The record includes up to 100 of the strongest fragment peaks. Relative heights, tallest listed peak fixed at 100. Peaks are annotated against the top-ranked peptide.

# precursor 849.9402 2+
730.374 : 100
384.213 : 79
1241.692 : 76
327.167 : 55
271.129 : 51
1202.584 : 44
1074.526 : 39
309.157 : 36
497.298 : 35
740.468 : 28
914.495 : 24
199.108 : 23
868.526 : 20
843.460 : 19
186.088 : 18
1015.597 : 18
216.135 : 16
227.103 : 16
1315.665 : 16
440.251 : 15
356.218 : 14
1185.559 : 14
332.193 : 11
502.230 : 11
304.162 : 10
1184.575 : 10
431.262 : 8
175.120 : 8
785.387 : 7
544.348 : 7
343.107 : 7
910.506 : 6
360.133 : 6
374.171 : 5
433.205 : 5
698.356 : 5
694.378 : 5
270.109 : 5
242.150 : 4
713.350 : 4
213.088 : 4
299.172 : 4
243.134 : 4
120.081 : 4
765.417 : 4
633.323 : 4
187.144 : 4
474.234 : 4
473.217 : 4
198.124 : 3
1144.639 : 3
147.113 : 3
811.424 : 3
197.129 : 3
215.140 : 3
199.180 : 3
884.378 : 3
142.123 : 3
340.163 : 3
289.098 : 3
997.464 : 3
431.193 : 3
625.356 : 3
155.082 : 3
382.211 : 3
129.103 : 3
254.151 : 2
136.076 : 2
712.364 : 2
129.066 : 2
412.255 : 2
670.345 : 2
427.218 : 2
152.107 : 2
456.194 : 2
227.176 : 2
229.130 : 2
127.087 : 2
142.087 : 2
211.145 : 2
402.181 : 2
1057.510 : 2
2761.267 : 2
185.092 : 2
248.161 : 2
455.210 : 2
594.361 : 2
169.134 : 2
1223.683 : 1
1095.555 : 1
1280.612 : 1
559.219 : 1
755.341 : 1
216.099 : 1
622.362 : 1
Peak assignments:
- y1, 175.120
- y2, 304.162
- y3, 433.205
- y5, 633.323
- y6, 730.374
- y7, 843.460
- y8, 914.495
- y9, 1074.526
- y10, 1202.584
- y11, 1315.665
- b2, 271.129
- b3, 384.213
- b4, 497.298
- b5, 625.356
- b6, 785.387
- y6-H2O, 712.364
- y6-NH3, 713.350
- y10-H2O, 1184.575
- y10-NH3, 1185.559
- a2, 243.134
- a3, 356.218
- internal PS, 185.092
- internal IL-CO, 199.180
- internal LP, 211.145
- internal IL, 227.176
- internal IQ, 242.150
- internal QC[Carbamidomethyl], 289.098
- internal QC[Carbamidomethyl]A, 360.133
- internal IQC[Carbamidomethyl], 402.181
- internal PSLE, 427.218
- internal IQC[Carbamidomethyl]A, 473.217
Match: [Formyl]-EILIQC[Carbamidomethyl]ALPSLEER - 0.90
PTMs: formylation on the N-terminus and carbamidomethylation on C6; Molecular formula: C73H123N19O25S; Theoretical neutral mass: 1697.8658 Da; Bonds covered: 11 of 13; Protein match: Biotin carboxylase (SMACR_09567, A0A8S8ZG96); Taxon: Sordaria macrospora; Order not fixed by the main ion series: E1-I2, S10-L11

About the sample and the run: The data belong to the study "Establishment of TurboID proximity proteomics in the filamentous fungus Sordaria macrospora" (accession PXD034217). Derived from Sordaria macrospora. Sample details: material: mycelium; medium: Sordaria Westergaard's medium with 50 nM biotin and 40 mg/L arginine; time: 4 days growth; treatment: biotin boost 10 µM, 30 min; extract: biotin affinity purification (Strep-Tactin). Digestion was done with trypsin. What were the spectra measured on? Q Exactive HF. Note that fragments of known charge are reported as if singly charged.